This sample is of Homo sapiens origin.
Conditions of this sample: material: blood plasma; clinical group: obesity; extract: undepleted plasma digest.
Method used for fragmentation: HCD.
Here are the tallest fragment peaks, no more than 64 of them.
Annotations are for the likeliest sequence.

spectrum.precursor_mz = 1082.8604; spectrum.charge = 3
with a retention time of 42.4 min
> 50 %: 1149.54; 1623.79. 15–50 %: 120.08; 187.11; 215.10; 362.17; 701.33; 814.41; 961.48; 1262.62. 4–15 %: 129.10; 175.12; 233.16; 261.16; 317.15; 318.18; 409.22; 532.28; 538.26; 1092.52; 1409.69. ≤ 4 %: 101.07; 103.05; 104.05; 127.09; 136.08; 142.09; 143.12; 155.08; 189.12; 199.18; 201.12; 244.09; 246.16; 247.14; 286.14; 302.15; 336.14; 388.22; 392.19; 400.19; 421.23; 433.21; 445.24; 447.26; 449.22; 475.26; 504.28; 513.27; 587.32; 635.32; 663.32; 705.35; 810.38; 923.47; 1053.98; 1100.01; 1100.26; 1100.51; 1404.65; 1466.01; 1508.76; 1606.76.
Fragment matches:
175.12  y1 +R
246.16  y2 +A
409.22  y3 +Y
538.26  y4 +E
701.33  y5 +Y
814.41  y6 +L
961.48  y7 +F
1092.52  y8 +M
1149.54  y9 +G
1262.62  y10 +L
1409.69  y11 +F
705.35  y11++
1508.76  y12 +V
1623.79  y13 +D
392.19  y3-NH3
1606.76  y13-NH3
201.12  a2
187.11  DV-CO internal
215.10  DV internal
233.16  FL-CO internal
247.14  VF internal
261.16  FL internal
302.15  LGM internal
318.18  FLG internal
336.14  GMF internal
362.17  DVF internal
449.22  FLGM internal
475.26  DVFL internal
104.05  imm. M
120.08  imm. F
136.08  imm. Y
Possible sequences:
- VESKDVC(+57.02)KNYAEAKDVFLGMFLYEYAR with an M+1 precursor - 0.85
Mods: carbamidomethylation on C7 | Calculated monoisotopic mass: 3244.5573 Da | Matched intensity: 87% | Bonds covered: 13 of 26 | Protein: Albumin (ALB, P02768) | Position in protein: 334-360 | Organism: Homo sapiens | Neutral mass: 3245.559 Da (M+1 peak) | Stretches of unproven order: V1-K14